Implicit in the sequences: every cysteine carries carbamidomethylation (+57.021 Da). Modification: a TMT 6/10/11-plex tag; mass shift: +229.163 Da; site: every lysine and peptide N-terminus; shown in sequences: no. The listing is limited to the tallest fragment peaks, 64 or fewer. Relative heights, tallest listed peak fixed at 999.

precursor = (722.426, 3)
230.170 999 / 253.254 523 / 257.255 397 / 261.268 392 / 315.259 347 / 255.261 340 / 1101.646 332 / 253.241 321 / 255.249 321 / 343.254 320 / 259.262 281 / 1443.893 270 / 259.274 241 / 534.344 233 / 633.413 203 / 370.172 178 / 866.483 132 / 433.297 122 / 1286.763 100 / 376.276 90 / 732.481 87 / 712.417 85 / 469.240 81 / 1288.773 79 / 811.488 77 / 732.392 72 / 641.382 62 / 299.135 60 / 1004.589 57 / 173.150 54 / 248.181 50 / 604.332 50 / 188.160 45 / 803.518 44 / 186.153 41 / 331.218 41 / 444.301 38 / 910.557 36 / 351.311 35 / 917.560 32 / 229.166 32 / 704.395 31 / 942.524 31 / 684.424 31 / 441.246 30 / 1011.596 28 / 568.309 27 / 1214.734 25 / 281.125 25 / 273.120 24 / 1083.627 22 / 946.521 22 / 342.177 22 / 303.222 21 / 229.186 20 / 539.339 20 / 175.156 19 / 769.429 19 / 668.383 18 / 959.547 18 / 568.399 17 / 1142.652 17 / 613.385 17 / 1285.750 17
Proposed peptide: TLCQPLKPTEYK
Probability correct: 0.90
Lower-ranked matches: none in contention
Modified residues: only the fixed ones | Molecular formula: C90[13C]12H168N19[15N]3O26S | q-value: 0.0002 | Source protein: Tripeptidyl-peptidase 2 (MGAL_10B047648, A0A8B6H8W7) | Neutral mass: 2164.256 Da | Residues whose order the peaks leave open: P5-L6
Interpreted peaks:
cleaved tag	230.170
a1	303.222
b1	331.218
y1	376.276
b2	444.301
y2	539.339
b3	604.332
y3	668.383
a4	704.395
b4	732.392
y4	769.429
y5	866.483
b6	942.524
Another precursor seems to contribute: LPSNAVVTGK (2+, m/z 722.45): y2 433.297, y3 534.344, y4 633.413, b4 641.382, b5 712.417, y5 732.481, y6 803.518, b6 811.488, b7 910.557, y7 917.560, y8 1004.589, y9 1101.646

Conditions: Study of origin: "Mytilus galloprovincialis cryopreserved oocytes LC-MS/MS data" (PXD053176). The origin of the sample is Mytilus galloprovincialis. Protein extraction, acetone precipitation, TCEP reduction, iodoacetamide alkylation, trypsin digestion, TMT10plex labelling, multiplexing and pre-fractionation into 8 fractions; LC-ESI-MS/MS on an LTQ Orbitrap Elite. Conditions of this sample: material: oocytes; multiplexed conditions: seawater control, DMSO 1.5 M, ethylene glycol 1.5 M, each cryoprotectant with flash freezing or monitored slow freezing; fraction: 7. Cleavage enzyme: trypsin. MS instrument: LTQ Orbitrap Elite.